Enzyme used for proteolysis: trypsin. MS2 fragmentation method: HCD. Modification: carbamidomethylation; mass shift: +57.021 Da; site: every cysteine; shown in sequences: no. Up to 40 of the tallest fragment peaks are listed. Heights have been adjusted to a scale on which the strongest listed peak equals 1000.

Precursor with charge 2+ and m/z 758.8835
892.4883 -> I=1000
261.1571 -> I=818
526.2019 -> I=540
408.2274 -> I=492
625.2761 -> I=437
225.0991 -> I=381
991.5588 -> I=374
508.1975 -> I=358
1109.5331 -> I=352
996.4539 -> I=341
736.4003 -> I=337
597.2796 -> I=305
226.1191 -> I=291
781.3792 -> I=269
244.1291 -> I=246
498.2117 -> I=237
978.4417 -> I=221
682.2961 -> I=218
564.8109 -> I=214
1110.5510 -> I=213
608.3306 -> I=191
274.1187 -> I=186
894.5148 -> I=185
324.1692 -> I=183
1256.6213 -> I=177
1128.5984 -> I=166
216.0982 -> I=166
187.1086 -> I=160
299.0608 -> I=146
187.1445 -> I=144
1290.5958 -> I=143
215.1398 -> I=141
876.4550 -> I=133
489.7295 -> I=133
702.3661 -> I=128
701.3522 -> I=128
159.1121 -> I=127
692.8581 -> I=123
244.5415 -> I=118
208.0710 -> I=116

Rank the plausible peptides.
DWSHVGVSQLFNK [very high, 99%]

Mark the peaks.
261.1571 (y2 +NK) | 408.2274 (y3 +F) | 736.4003 (y6 +SQL) | 892.4883 (y8 +GV) | 991.5588 (y9 +V) | 1128.5984 (y10 +H) | 564.8109 (y10++) | 608.3306 (y11++ +S) | 526.2019 (b4) | 625.2761 (b5 +V) | 682.2961 (b6 +G) | 996.4539 (b9 +VSQ) | 1109.5331 (b10 +L) | 1256.6213 (b11 +F) | 244.1291 (y2-NH3) | 692.8581 (y12-NH3++) | 508.1975 (b4-H2O) | 978.4417 (b9-H2O) | 489.7295 (b9-H2O++) | 274.1187 (a2) | 498.2117 (a4) | 597.2796 (a5) | 159.1121 (int(VS-CO)) | 187.1086 (int(VS)) | 216.0982 (int(SQ)) | 225.0991 (int(SH)) | 324.1692 (int(SHV))

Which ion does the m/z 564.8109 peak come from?
The ion y10++ accounts for m/z 564.8109: the last 10 residues (HVGVSQLFNK), charge 2+.

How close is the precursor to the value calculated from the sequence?
Computed m/z 758.8808, giving +3.6 ppm error.